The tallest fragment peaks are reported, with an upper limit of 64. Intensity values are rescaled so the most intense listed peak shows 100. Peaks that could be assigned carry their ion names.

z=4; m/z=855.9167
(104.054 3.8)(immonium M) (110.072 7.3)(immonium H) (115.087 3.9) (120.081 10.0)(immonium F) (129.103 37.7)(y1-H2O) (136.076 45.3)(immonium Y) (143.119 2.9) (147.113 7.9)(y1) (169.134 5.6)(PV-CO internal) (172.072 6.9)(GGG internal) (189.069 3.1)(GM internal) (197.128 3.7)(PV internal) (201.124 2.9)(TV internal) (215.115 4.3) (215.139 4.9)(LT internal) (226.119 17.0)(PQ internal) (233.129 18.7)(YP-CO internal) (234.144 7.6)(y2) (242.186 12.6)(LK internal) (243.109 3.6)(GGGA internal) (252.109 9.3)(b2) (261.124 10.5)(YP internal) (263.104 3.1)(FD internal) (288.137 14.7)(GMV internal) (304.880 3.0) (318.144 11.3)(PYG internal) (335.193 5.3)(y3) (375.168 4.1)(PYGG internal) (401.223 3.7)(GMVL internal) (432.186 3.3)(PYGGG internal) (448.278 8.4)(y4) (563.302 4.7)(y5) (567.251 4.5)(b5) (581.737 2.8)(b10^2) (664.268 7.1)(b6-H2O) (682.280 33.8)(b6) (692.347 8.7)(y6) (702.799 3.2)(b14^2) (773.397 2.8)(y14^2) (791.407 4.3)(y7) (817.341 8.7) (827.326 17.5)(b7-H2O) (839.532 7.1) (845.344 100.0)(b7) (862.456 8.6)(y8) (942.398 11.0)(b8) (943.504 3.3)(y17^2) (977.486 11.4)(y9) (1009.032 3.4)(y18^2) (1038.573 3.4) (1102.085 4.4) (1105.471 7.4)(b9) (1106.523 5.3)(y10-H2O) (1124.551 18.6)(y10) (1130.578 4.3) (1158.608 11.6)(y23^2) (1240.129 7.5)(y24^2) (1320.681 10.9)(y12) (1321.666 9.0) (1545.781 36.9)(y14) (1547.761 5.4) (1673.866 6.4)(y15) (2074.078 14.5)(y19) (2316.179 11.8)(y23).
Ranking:
* HNTVDDYPYGGGAGMVLKPQPVFDAVEDLTSK	confident
Matched intensity: 92%; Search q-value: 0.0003; Protein: tRNA (guanine-N(1)-)-methyltransferase (trmD, O31741); Observed mass: 3419.638 Da; Residues whose order the peaks leave open: H1-N2, T3-D5, G11-A13, V16-L17, P19-Q20, P21-V22

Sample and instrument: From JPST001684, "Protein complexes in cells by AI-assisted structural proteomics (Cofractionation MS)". Species: Bacillus subtilis subsp. subtilis str. 168. Sample details: strain: 168. Peptides were produced with trypsin as the protease. Spectrometer: Q Exactive.